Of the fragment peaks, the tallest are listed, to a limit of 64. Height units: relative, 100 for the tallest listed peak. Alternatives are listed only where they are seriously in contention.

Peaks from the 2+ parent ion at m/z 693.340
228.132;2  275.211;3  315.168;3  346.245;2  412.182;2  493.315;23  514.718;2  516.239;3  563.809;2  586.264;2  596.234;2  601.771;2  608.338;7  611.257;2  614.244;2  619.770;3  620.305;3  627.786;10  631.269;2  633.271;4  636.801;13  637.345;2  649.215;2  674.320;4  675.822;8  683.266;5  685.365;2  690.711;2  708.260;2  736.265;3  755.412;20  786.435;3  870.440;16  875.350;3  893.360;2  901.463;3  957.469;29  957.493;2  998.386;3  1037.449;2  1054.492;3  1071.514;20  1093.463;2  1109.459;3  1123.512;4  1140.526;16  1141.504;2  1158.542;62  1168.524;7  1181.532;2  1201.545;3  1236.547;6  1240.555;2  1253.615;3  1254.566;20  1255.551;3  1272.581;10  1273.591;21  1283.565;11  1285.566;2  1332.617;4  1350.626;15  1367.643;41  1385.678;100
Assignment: LNSNSDFDFAKK (prob. 99%)
Matched intensity: 67%
Bonds covered: 10 of 11
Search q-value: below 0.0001
Protein: DUF255 domain-containing protein (D1632_07470, A0A3M7L9K7)
Protein positions: 162-173
Species: Chryseobacterium nematophagum
Measured neutral mass: 1384.665 Da
Identified fragments:
275.21  y2
346.25  y3
493.32  y4
608.34  y5
755.41  y6
870.44  y7
957.47  y8
1071.51  y9
1158.54  y10
1272.58  y11
636.80  y11++
228.13  b2
315.17  b3
516.24  b5
631.27  b6
893.36  b8
1054.49  y9-NH3
1140.53  y10-H2O
1141.50  y10-NH3
1254.57  y11-H2O
1255.55  y11-NH3
627.79  y11-H2O++
412.18  b4-NH3
614.24  b6-NH3
875.35  b8-H2O
1093.46  b10-H2O
1385.68  p

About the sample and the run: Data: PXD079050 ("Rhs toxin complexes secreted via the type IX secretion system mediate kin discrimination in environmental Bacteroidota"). Species sampled: Chryseobacterium nematophagum. Sample conditions: material: culture supernatant (secreted proteins); genotype: wild type; time: overnight culture; extract: TCA precipitation. Enzyme: trypsin. MS/MS acquired on timsTOF HT.